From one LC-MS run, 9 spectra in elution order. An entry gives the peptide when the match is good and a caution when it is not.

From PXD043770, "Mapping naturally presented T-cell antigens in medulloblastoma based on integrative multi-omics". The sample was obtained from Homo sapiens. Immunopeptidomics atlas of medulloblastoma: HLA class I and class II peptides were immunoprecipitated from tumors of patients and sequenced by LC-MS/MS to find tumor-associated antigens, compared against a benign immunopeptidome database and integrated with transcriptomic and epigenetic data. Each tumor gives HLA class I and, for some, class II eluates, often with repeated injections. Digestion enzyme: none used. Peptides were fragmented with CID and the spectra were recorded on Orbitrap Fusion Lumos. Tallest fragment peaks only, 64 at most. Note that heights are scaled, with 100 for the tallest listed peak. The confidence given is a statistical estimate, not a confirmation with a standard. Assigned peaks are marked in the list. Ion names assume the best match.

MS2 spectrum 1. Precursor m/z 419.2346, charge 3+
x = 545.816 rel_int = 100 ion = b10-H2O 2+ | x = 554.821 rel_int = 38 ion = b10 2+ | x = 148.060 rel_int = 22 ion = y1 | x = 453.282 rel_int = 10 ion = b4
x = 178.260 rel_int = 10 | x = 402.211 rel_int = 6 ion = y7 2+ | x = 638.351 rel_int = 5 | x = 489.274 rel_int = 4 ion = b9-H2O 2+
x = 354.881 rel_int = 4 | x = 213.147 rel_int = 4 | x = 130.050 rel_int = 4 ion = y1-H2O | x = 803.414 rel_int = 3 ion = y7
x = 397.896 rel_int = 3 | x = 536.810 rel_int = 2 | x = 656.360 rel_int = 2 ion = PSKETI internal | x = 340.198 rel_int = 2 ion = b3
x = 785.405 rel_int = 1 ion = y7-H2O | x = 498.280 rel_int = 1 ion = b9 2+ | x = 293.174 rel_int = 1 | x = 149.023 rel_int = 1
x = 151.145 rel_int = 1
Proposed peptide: KNPLPSKETIE
Conf.: 90%
PTMs: none

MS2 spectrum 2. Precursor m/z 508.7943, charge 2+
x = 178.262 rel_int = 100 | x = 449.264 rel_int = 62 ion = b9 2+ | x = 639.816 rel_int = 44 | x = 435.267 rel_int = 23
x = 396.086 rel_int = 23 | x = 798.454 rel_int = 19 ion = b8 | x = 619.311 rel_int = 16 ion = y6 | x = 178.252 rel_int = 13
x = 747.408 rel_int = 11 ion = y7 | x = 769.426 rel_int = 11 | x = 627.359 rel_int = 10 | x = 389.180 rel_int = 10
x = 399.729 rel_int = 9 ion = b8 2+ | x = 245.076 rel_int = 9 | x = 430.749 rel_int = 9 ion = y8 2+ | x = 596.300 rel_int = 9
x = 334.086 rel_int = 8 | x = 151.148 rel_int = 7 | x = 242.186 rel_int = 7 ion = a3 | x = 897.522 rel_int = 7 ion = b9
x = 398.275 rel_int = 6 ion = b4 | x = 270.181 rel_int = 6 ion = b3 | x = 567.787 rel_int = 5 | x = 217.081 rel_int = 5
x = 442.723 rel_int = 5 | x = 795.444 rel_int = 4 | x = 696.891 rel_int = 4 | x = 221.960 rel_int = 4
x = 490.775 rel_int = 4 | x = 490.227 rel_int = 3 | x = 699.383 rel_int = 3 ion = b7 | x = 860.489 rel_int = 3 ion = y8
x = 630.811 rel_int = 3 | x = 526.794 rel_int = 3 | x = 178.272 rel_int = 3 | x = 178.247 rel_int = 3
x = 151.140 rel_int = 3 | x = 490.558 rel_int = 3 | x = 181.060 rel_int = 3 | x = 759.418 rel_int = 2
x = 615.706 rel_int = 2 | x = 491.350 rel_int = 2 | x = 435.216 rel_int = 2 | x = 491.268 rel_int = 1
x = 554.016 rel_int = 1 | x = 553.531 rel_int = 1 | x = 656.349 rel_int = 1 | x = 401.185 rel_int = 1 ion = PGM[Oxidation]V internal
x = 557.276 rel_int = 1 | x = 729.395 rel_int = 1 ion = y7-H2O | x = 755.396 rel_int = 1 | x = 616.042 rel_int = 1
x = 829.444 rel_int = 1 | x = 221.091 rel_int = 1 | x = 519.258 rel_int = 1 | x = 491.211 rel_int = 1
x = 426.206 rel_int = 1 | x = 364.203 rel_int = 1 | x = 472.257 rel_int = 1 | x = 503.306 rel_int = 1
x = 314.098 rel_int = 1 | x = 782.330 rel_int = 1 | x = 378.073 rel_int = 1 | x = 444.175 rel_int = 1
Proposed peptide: GVLKPGM[Oxidation]VVT
Conf.: 98%
PTMs: oxidation on M7

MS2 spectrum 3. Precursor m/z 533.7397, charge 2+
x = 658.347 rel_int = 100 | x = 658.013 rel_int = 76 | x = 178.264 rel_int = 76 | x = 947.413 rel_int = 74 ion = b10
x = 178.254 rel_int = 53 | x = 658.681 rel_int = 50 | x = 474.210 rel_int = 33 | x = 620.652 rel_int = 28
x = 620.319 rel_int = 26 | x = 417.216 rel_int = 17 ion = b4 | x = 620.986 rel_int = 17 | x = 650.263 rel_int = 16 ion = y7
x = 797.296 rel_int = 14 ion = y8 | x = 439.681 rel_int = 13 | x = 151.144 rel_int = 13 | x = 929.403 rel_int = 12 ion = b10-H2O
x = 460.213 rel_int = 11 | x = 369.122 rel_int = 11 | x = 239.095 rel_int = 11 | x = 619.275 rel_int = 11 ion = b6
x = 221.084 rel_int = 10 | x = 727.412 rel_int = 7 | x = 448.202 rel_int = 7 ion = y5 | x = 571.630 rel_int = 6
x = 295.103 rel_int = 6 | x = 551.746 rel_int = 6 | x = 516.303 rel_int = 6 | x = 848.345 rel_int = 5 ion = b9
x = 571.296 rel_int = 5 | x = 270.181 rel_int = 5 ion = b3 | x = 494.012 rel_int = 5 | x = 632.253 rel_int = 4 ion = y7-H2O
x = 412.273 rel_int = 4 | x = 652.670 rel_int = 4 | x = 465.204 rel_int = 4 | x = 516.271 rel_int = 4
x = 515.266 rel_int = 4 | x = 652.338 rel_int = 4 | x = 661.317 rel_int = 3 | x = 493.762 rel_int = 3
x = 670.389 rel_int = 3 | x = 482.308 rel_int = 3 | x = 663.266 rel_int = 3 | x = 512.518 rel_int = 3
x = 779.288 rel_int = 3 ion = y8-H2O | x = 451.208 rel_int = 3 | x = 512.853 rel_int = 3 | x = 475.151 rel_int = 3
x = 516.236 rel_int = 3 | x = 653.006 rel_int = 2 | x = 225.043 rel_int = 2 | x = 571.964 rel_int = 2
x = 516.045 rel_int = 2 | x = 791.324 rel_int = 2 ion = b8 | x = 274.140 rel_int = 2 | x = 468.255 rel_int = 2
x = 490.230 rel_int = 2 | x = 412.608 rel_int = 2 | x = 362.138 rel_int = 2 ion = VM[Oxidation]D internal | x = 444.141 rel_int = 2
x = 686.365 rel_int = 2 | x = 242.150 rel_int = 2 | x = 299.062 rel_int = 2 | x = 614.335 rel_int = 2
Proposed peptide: GIVM[Oxidation]DSGDGVT
Conf.: 99%
PTMs: oxidation on M4

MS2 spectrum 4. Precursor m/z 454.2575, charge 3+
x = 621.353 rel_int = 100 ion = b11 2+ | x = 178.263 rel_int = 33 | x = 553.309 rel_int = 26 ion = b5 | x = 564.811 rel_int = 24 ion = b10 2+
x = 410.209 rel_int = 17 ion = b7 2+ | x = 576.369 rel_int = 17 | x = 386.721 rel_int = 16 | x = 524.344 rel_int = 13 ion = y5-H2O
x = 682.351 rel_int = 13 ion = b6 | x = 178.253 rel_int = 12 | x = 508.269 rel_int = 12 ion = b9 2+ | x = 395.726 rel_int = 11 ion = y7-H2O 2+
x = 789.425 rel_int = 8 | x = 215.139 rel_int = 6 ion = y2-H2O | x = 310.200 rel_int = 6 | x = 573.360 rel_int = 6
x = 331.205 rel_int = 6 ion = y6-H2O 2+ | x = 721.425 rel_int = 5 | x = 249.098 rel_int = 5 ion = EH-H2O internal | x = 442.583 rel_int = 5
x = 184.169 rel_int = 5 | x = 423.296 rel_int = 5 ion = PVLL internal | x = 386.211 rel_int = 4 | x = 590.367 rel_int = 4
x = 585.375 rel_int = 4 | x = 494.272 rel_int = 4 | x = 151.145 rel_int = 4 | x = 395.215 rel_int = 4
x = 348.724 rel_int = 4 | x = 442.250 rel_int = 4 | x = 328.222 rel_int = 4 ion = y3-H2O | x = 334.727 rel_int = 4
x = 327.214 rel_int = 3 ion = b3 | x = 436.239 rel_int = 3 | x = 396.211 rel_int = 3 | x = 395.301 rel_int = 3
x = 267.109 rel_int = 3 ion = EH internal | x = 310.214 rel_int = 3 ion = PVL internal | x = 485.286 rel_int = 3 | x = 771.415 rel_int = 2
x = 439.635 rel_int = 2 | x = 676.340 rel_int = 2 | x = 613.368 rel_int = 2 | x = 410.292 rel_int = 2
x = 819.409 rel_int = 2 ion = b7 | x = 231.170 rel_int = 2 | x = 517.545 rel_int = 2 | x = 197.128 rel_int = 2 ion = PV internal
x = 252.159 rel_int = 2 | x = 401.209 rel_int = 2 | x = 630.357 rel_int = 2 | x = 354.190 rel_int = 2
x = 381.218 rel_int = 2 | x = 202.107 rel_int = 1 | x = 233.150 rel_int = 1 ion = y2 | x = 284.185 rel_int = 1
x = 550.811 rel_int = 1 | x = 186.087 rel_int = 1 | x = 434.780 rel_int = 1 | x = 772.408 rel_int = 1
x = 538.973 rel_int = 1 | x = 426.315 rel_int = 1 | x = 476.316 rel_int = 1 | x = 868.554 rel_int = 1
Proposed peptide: RVAPEEHPVLLT
Conf.: 99%
PTMs: none

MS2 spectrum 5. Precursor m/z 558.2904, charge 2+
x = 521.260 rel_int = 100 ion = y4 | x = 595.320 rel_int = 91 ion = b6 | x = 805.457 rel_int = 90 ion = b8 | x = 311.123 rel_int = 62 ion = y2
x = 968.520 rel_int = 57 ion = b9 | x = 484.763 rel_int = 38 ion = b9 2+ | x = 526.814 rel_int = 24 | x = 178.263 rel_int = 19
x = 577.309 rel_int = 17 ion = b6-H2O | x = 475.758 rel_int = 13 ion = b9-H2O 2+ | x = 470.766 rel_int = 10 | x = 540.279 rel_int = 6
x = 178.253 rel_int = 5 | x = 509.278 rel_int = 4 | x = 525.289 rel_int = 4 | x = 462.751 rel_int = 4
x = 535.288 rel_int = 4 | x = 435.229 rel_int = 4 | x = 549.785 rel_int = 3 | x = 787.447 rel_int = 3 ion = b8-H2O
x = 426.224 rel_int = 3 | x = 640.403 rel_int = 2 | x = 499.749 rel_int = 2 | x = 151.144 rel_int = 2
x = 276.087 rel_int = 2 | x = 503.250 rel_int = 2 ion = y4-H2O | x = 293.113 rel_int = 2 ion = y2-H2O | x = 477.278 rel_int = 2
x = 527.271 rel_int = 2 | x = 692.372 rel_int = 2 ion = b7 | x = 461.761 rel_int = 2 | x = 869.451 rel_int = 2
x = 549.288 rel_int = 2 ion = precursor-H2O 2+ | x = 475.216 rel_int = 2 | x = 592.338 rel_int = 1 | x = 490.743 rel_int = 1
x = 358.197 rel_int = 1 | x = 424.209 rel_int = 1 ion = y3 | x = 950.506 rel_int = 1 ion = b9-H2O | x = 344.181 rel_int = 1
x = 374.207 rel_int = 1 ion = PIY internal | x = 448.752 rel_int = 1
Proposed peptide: GVTHTVPIYE
Conf.: 90%
PTMs: none

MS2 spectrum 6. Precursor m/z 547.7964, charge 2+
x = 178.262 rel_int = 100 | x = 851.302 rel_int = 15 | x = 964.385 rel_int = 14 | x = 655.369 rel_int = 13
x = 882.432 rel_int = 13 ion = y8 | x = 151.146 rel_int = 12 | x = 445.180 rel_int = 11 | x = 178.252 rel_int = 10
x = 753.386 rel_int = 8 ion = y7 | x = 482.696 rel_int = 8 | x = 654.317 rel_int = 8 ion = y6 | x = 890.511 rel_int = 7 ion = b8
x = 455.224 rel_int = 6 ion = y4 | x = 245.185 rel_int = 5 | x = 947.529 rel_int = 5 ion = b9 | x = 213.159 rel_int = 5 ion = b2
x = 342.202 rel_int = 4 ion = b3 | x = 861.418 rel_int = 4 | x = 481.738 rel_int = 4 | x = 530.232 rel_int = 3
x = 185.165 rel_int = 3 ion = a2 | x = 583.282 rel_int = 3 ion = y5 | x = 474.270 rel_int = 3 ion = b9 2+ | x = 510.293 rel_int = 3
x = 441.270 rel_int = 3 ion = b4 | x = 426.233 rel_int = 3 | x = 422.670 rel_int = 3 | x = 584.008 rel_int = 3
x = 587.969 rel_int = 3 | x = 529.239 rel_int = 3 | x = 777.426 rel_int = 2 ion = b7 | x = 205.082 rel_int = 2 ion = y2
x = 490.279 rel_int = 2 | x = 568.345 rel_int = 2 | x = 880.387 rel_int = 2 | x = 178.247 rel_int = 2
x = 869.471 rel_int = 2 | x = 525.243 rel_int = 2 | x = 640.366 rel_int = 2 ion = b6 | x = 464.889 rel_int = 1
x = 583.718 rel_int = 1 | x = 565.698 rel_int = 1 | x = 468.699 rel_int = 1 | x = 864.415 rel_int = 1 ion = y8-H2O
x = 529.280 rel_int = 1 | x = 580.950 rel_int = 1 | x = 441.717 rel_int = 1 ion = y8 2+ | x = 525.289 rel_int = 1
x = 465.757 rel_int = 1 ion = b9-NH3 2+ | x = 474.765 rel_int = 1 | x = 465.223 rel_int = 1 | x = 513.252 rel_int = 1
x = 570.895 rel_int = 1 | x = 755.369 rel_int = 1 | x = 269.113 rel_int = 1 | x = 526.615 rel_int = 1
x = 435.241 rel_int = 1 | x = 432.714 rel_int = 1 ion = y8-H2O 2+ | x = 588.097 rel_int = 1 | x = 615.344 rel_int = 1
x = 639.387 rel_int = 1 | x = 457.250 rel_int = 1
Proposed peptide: VLEVAQHLGE
Conf.: 99%
PTMs: none

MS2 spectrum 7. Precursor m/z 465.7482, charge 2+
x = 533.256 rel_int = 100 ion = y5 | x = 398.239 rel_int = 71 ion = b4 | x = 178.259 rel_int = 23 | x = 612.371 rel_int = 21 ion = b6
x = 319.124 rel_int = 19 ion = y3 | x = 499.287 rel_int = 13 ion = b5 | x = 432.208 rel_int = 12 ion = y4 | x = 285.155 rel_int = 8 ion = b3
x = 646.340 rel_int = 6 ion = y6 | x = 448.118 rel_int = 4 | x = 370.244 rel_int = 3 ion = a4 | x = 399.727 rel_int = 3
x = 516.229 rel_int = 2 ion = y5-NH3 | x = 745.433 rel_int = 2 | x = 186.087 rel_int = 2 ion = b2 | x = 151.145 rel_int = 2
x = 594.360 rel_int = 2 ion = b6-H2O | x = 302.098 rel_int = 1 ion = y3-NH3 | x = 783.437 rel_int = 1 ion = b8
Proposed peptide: GQVITIGNE
Conf.: 99%
PTMs: none

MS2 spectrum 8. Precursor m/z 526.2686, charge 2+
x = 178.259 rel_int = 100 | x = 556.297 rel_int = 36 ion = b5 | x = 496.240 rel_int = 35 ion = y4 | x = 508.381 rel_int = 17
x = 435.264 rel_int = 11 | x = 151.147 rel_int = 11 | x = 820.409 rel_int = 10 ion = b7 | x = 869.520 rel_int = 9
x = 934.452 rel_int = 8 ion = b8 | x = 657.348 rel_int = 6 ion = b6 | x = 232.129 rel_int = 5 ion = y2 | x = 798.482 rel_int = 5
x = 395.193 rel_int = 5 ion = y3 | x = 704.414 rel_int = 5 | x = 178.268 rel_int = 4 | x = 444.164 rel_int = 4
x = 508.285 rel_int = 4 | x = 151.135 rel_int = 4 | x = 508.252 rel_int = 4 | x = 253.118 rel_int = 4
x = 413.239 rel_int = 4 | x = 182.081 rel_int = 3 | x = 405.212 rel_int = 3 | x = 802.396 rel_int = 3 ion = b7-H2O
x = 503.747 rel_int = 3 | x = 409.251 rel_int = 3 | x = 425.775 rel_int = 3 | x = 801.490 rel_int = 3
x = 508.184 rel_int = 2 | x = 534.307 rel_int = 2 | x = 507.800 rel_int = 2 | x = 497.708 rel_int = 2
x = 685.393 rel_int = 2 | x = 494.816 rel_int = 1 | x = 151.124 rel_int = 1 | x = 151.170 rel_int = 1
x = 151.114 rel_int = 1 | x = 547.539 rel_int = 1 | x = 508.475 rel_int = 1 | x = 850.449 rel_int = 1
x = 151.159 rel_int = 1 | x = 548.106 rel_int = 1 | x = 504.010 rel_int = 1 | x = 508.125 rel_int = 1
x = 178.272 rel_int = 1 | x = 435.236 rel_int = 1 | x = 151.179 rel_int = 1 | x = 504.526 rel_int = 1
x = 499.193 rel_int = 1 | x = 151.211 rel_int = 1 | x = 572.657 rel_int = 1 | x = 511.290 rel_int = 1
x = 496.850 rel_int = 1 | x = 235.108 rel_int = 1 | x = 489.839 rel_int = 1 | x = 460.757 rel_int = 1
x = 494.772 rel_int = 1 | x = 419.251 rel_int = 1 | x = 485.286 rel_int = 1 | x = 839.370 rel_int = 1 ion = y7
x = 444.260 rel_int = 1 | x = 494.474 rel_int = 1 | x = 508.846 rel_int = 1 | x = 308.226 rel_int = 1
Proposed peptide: IVDDITYNV
Conf.: 99%
PTMs: none
Probable second peptide in the scan: YAIGLVM[Oxidation]RL/2 at m/z 526.30, with b2 235.108, b4 405.212, y3 435.236, y4 534.307, y6 704.414

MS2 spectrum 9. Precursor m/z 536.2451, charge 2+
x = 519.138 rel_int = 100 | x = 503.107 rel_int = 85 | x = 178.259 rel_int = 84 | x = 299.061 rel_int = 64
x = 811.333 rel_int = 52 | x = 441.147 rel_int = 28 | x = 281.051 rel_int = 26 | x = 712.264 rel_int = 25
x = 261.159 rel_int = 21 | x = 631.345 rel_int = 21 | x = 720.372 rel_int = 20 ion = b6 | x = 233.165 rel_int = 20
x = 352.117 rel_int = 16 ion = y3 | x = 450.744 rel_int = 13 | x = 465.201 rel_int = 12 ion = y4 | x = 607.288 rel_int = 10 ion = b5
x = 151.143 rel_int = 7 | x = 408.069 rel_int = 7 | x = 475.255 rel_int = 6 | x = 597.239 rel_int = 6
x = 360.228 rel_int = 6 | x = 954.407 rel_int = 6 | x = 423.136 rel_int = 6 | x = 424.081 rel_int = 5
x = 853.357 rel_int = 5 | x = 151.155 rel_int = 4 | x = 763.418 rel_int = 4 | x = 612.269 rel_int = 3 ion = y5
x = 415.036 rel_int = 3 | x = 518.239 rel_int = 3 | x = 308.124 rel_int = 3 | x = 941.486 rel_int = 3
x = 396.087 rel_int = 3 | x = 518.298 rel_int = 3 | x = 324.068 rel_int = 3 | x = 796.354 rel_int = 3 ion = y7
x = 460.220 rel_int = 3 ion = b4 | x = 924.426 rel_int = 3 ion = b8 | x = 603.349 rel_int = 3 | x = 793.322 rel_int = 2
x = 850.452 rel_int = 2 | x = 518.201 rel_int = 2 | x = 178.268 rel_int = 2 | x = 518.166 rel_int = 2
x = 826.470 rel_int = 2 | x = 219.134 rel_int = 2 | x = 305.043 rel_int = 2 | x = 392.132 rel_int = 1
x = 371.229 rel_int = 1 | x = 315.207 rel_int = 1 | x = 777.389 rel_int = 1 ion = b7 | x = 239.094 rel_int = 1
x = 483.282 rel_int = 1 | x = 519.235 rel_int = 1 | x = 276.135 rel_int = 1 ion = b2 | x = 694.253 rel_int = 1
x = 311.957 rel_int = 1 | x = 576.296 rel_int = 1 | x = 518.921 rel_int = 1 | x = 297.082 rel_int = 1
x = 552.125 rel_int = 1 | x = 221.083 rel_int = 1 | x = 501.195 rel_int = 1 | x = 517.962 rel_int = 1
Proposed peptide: FQPSFLGM[Oxidation]E
Conf.: 45%
Alternatives: FQPSFIGM[Oxidation]E (45%)
Mass alone cannot separate the I and L versions.